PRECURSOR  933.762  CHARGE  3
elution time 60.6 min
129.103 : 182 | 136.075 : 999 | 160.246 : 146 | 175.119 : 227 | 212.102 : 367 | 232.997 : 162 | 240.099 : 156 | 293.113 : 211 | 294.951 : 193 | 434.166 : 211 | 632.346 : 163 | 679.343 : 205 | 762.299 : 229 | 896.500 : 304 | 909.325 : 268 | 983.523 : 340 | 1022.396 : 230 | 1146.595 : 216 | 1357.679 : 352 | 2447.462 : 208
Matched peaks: a(1)+ (129.103), immonium Y (136.075), y(1)+ (175.119), internal-PN (212.102), internal-YE (293.113), y(11)++ (679.343), b(6)+ (762.299), y(7)+ (896.500), b(7)+ (909.325), y(8)+ (983.523), b(8)+ (1022.396), y(9)+ (1146.595), y(11)+ (1357.679)
Proposed peptide: [Carbamidomethyl]-VDSGC[Carbamidomethyl]WM[Oxidation]LYEQPNYSGLQYFLR
Match confidence: doubtful

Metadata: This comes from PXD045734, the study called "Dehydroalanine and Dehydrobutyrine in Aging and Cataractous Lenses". In terms of species, the sample is from Homo sapiens. Experimental condition: material: lens fiber cells; extract: urea-insoluble fraction; lens region: outer nucleus. The peptides come from proteins digested with trypsin. Fragmentation was carried out by HCD, with Q Exactive as the instrument.